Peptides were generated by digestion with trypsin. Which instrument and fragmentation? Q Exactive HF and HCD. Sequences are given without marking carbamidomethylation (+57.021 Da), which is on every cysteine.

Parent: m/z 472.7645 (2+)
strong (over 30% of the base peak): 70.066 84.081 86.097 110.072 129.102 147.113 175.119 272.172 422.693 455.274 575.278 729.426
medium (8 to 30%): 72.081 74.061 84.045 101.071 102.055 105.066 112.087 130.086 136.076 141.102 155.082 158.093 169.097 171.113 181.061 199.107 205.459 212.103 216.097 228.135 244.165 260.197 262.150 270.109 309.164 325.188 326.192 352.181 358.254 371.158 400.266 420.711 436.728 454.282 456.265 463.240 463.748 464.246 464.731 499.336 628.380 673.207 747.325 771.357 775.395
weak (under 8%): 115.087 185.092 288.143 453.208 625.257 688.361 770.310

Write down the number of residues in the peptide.
Residue count: 8.

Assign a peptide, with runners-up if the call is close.
SQTEVPKR
Assignment confidence: confident, 98%

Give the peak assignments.
Imm-P (70.07), y1 (175.12), Imm-K-17 (84.08), y6 (729.43), b2 (216.10), y3 (400.27), y1-17 (158.09), Imm-V (72.08), Imm-R-17 (112.09), Imm-T (74.06), precursor-17^2 (464.25), y4 (499.34), Imm-E-18 (84.05), y5 (628.38), Imm-E (102.06), Imm-Q (101.07)

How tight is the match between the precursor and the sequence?
Computed m/z 472.7616, giving +6.1 ppm error.

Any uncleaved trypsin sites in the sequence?
The peptide has 1, after K7.